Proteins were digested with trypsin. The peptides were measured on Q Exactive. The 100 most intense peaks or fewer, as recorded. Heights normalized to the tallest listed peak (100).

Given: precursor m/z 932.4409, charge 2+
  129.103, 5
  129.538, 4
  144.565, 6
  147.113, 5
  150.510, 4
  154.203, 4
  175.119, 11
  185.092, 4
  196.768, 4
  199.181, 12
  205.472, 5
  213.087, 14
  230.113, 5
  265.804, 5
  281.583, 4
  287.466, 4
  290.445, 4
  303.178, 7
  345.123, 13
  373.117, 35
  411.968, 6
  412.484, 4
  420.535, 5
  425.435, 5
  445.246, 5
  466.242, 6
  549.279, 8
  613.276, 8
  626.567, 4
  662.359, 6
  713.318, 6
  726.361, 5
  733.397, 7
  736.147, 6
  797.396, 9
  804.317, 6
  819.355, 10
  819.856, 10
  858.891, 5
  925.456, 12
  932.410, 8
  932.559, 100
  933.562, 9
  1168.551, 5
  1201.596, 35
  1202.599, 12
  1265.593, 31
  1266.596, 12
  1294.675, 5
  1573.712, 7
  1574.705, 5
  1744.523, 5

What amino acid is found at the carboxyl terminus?
Arginine [R].

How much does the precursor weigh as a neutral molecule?
1862.867 Da, found by subtracting 1.00728 from the m/z and multiplying the difference by 2.

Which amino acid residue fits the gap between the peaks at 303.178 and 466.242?
The gap equals 163.064 and corresponds to tyrosine (Y), which has a residue mass of 163.063.

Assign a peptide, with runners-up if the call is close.
LIPDC[+57.0215]PNEQALM[+15.9949]YQR
Conf.: 99%

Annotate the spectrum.
175.119,y1
303.178,y2
466.242,y3
613.276,y4
726.361,y5
797.396,y6
925.456,y7
1168.551,y9
1265.593,y10
713.318,y11^2
819.355,y13^2
549.279,y4-CH4SO
662.359,y5-CH4SO
733.397,y6-CH4SO
1201.596,y10-CH4SO
1573.712,y13-CH4SO
199.181,a2
373.117,int(PDC[+57.0215])
819.856,y13^2 M+1
1202.599,y10-CH4SO M+1
1266.596,y10 M+1
1574.705,y13-CH4SO M+1

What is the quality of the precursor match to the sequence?
m/z calculated: 932.4400. Resulting error: +0.9 ppm.

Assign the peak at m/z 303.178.
Peak at m/z 303.178, assigned y2: the last 2 residues (QR), charge 1+.